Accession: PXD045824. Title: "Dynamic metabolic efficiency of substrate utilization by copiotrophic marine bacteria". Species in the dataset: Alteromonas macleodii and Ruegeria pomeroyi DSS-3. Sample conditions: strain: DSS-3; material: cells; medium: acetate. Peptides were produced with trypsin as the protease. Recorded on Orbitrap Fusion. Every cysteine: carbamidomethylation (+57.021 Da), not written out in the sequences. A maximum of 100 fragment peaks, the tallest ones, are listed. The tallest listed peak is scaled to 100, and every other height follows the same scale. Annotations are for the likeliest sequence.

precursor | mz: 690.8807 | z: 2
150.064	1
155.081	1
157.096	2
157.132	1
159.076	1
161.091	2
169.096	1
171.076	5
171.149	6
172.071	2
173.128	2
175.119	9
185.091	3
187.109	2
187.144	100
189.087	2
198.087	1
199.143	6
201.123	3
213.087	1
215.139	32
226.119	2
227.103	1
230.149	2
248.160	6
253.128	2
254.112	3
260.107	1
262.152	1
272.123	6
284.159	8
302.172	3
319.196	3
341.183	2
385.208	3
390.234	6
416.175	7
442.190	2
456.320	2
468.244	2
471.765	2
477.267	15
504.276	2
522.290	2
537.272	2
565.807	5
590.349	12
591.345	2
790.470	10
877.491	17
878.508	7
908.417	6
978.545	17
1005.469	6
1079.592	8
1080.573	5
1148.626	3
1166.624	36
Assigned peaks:
- y2 +TK, 248.160
- y3 +A, 319.196
- y4 +A, 390.234
- y5 +S, 477.267
- y6 +L, 590.349
- y8 +TV, 790.470
- y9 +S, 877.491
- y10 +T, 978.545
- y11 +T, 1079.592
- y12 +S, 1166.624
- b2 +TL, 215.139
- b3 +S, 302.172
- y2-H2O, 230.149
- y12-H2O, 1148.626
- b3-H2O, 284.159
- b4-H2O, 385.208
- a2, 187.144
- internal SA, 159.076
- internal ST-CO, 161.091
- internal ST-H2O, 171.076
- internal LS-CO, 173.128
- internal ST, 189.087
- internal LS, 201.123
Candidates, best first:
1. TLSTTSTVLSAATK	0.99
Modifications: none | Chemical formula: C58H105N15O23 | Calculated monoisotopic mass: 1379.7508 Da | Precursor mass error: -2.8 ppm | Matched intensity: 73% | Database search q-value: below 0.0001 | Protein match: TPM domain-containing protein (SPO2950, Q5LP98) | Organism: Ruegeria pomeroyi | Order not fixed by the main ion series: T1-L2, T7-V8, T13-K14